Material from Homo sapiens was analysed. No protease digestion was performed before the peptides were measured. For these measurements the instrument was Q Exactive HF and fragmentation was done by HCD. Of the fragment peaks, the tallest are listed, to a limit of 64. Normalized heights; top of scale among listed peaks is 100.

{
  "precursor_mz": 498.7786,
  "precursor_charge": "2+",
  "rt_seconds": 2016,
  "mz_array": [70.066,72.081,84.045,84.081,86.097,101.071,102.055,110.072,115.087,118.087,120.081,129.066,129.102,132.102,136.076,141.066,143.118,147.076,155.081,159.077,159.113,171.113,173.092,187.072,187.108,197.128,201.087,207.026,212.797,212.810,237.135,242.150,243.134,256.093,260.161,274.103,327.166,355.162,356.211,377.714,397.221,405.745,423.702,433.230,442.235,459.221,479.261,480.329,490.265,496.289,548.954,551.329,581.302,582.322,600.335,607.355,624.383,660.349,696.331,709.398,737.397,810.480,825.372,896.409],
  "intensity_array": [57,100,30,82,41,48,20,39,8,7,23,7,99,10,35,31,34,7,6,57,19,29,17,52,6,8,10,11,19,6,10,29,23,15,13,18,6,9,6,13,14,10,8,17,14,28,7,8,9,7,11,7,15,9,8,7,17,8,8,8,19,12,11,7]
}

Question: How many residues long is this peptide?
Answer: Number of residues: 9.

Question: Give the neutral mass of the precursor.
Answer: Take the m/z, subtract 1.00728, multiply what remains by 2, and you get 995.543 Da.

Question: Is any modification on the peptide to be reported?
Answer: The answer is no.

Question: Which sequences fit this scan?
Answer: GESVKVHQL
Reliability: firm

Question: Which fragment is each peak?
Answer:
72.081 immonium V
84.045 immonium E-H2O
84.081 immonium K-NH3
86.097 immonium L/I
101.071 immonium Q
102.055 immonium E
110.072 immonium H
132.102 y1
159.077 a2
187.072 b2
242.150 y2-H2O
243.134 y2-NH3
256.093 b3-H2O
260.161 y2
274.103 b3
355.162 b4-H2O
397.221 y3
405.745 y7^2
433.230 b8^2
479.261 y4-NH3
490.265 precursor-NH3^2
496.289 y4
582.322 b6-H2O
600.335 b6
607.355 y5-NH3
624.383 y5
709.398 a7
737.397 b7
810.480 y7

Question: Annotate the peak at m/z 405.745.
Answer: At m/z 405.745: y7^2, corresponding to the last 7 residues (SVKVHQL), charge 2+.

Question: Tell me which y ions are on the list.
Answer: y1, y2, y3, y4, y5 and y7.

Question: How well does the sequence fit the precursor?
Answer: m/z (calc) = 498.7773; error = +2.7 ppm.